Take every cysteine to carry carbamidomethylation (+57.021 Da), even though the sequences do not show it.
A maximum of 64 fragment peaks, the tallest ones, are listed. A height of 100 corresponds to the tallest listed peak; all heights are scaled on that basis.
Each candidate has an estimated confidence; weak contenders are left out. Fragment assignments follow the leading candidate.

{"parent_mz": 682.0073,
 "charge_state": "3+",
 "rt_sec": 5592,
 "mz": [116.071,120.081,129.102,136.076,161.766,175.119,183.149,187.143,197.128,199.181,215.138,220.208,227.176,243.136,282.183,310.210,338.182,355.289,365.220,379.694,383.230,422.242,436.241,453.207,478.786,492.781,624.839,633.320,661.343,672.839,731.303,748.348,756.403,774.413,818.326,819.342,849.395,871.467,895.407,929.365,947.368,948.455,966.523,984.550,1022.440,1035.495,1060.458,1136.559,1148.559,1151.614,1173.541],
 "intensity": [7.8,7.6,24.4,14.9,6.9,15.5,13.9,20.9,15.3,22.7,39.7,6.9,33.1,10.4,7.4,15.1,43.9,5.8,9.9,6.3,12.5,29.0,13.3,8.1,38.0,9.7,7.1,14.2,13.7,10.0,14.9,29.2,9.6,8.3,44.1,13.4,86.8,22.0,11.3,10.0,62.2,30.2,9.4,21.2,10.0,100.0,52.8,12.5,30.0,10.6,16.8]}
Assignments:
mz,ion
175.119,y1 +R
338.182,y2 +Y
453.207,y3 +D
731.303,y5 +YD
818.326,y6 +S
947.368,y7 +E
1060.458,y8 +I
1173.541,y9 +I
661.343,b6
379.694,b7^2+ +P
871.467,b8 +I
436.241,b8^2+
984.550,b9 +I
492.781,b9^2+
929.365,y7-H2O
136.076,Imm-Y
Sequences that fit:
#1 KGTMKDPIIIESYDDYR: almost certain, 99%
Calculated mass: 2042.9983 Da
Precursor error: +0.9 ppm
Explained intensity: 34%
Cleavages seen: 10 of 16
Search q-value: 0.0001
Protein: Cytochrome c oxidase subunit 4, mitochondrial (COX4, P04037)
Protein positions: 91-107
Taxon: Saccharomyces cerevisiae
Order taken from the database: K1-D6, Y13-D14

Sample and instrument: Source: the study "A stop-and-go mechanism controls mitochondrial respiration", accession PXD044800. The origin of the sample is Saccharomyces cerevisiae. Digestion of the proteins employed trypsin. Instrument of acquisition: Orbitrap Exploris 480.